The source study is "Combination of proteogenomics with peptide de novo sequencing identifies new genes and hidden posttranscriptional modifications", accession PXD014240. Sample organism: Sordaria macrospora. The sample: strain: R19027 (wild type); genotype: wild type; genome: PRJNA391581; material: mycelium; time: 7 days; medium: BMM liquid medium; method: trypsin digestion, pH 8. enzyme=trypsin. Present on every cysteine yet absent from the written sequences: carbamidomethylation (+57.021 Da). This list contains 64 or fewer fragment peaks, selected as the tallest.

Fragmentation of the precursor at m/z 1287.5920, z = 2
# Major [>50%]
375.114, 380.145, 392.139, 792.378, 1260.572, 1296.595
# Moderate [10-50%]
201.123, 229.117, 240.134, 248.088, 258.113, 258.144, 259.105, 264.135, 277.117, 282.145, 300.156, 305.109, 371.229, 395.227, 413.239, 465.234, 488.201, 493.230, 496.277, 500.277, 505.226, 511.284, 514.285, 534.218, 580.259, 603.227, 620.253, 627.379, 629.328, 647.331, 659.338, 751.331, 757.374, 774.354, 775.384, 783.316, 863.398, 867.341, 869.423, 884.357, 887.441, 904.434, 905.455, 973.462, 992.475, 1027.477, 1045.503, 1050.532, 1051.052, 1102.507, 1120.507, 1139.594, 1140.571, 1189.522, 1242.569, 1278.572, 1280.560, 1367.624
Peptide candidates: {"GTVIFEQESESAPTTITYDISGND": 0.99}
Modifications: none
Molecular formula: C110H168N26O45
Precursor error: +1.5 ppm
Cleavages seen: 15 of 23
From protein: Superoxide dismutase [Cu-Zn] (SMACR_05035, A0A8S9A5J0)
Measured neutral mass: 2573.169 Da
Peptide ends: one end was not made by the enzyme
Order taken from the database: G1-V3, F5-E6, S9-E10, P13-I16, N23-D24
Marked peaks: 1296.595 = y12 | 380.145 = TYD internal | 392.139 = y4 | 375.114 = y4-NH3 | 1260.572 = b12-H2O | 1278.572 = b12 | 240.134 = b3-H2O | 884.357 = y8 | 493.230 = ITYD internal | 248.088 = y2 | 1102.507 = b10-H2O | 620.253 = y6 | 603.227 = y6-NH3 | 775.384 = b7 | 904.434 = b8 | 1189.522 = b11-H2O | 371.229 = b4 | 867.341 = y8-NH3 | 505.226 = y5 | 1120.507 = b10 | 201.123 = TV internal | 629.328 = b6-H2O | 258.144 = b3 | 647.331 = b6 | 534.218 = FEQE internal | 783.316 = y7 | 259.105 = SGN internal | 973.462 = b9-H2O | 488.201 = y5-NH3 | 282.145 = PTT-H2O internal | 757.374 = b7-H2O | 305.109 = y3 | 413.239 = PTTI internal | 1367.624 = y13 | 514.285 = PTTIT internal | 229.117 = DI internal | 300.156 = PTT internal | 277.117 = FE internal